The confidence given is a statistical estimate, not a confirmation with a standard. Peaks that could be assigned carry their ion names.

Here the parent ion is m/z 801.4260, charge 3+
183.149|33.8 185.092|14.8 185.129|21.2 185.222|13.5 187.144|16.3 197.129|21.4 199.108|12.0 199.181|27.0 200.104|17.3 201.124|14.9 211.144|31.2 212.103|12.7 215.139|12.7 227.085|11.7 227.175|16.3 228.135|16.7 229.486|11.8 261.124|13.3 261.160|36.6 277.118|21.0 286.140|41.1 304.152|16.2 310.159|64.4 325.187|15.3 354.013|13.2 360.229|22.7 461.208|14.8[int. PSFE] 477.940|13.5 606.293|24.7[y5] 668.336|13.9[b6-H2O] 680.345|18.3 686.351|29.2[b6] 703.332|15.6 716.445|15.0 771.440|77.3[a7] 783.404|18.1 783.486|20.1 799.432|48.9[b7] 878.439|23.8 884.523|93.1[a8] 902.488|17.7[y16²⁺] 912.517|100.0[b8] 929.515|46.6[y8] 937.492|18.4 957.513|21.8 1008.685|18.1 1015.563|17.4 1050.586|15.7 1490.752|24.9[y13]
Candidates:
#1 [+27.9949]-RLDSVSILPSFETPILAQMEK (long shot)
#2 RLDS[+27.9949]VSILPSFETPILAQMEK (long shot)
These differ only in where the modification sits.
Precursor neutral mass: 2401.256 Da

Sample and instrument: Organism: Saccharomyces cerevisiae. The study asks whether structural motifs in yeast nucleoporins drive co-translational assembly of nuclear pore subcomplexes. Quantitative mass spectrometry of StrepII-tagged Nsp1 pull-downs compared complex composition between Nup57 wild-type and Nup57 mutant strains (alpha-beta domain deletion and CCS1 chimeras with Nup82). Strep-Tactin affinity pull-down eluates reduced (TCEP), alkylated (IAA), S-trap tryptic digestion, OASIS desalting; nano-LC C18 (50 cm) 90 min gradient, data-dependent HCD on Orbitrap Fusion Lumos. Protein digestion was performed with trypsin. Instrument for these spectra: Orbitrap Fusion Lumos. Where isotope peaks gave a fragment's charge, it was converted to its singly charged m/z.